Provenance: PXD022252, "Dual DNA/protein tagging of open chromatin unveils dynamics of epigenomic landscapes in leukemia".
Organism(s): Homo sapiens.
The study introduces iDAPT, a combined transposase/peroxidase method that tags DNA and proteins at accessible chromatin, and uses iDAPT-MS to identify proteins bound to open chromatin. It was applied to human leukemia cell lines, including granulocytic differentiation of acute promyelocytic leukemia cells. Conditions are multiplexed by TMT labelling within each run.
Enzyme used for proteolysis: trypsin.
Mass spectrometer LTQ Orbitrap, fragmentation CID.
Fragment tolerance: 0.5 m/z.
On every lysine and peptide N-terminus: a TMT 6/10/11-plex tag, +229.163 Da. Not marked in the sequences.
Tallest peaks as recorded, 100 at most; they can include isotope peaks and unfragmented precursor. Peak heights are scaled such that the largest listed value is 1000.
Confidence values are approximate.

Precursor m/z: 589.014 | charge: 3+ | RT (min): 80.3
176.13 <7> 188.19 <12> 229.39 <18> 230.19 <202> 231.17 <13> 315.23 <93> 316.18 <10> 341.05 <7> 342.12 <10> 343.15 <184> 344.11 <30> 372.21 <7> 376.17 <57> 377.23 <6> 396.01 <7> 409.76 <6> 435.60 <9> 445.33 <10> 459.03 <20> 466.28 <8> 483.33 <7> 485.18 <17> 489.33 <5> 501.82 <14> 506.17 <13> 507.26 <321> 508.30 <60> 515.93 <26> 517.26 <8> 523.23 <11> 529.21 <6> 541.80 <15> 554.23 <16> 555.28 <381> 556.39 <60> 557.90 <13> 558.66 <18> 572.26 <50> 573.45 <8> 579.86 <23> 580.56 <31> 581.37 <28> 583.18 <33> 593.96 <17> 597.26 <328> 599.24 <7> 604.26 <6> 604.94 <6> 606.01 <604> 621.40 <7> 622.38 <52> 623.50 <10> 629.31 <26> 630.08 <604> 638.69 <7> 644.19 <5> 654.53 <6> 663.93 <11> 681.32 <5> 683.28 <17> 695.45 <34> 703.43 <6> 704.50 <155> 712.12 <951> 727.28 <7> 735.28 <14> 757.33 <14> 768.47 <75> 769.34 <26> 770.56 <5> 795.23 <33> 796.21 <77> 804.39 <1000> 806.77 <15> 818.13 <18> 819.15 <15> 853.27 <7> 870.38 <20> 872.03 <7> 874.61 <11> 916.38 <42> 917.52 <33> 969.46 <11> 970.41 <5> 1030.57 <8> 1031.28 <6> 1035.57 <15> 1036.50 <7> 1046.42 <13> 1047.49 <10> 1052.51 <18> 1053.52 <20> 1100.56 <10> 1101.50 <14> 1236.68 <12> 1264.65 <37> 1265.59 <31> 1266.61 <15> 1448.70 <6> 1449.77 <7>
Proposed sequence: IPDQLVILDMK, carrying a sodium ion in place of a proton (+21.982 Da) at an undetermined site
P(correct): 90%
Lower-ranked matches: n/a
Taxon: Homo sapiens
Observed mass: 1764.020 Da
Marked peaks: 712.12 y10^2+; 606.01 y8^2+; 630.08 b9^2+; 555.28 b3; 597.26 y8-H2O^2+ or y8-NH3^2+; 507.26 y2; 343.15 b1; 315.23 a1; 556.39 b3 isotope; 508.30 y2 isotope; 376.17 y1; 695.45 b10^2+; 583.18 parent-H2O^3+; 377.23 y1 isotope